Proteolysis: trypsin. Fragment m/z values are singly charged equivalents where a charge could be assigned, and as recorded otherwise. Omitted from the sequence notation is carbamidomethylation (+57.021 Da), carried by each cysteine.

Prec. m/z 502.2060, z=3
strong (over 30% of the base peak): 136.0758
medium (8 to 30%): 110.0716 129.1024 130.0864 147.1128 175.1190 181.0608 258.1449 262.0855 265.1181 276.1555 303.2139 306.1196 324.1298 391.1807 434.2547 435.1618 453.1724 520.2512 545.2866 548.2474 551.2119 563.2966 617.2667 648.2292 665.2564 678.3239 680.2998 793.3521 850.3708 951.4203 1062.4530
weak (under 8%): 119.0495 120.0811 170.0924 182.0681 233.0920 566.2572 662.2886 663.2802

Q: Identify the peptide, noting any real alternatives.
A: NM(+15.99)YETGDDEMKR 99%

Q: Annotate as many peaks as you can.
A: immonium Y 136.0758 | y1 175.1190 | b2 262.0855 | y2 303.2139 | y3 434.2547 | y4-H2O 545.2866 | y4 563.2966 | y5 678.3239 | y6 793.3521 | y7 850.3708 | y8 951.4203 | y9-H2O 1062.4530

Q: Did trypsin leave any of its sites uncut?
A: The missed-cleavage count is 1, with no cut after K11.